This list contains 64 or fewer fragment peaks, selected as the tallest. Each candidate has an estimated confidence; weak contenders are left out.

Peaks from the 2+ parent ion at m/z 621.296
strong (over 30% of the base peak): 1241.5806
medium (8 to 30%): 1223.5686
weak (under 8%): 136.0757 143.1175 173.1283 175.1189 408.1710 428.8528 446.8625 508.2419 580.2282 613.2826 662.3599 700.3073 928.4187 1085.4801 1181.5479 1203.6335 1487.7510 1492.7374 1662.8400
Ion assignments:
- 136.08: imm. Y
- 175.12: y(1)
- 408.17: y(6)²⁺
- 580.23: b(5)
- 662.36: y(5)
- 928.42: y(7)
- 1241.58: precursor
Top candidate: ALELDPNLYR plus a calcium ion in place of two protons (+37.947 Da), site not determined
Est. probability: 40%
Other contenders: another sequence or form (60%)
Precursor neutral mass: 1240.577 Da

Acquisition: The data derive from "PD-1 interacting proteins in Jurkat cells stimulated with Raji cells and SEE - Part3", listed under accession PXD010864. The sample originates from Homo sapiens. Jurkat-Raji cell pellets lysed in n-dodecyl-beta-maltoside buffer; PD-1-OST complexes purified on Strep-Tactin Sepharose and eluted with D-biotin; trypsin digestion; Orbitrap Fusion Lumos DDA with HCD for spectral library, quantification by SWATH-MS. Digestion enzyme: trypsin. The instrument used was Orbitrap Fusion Lumos. Fragments with a clear isotope pattern were recalculated as singly charged ions.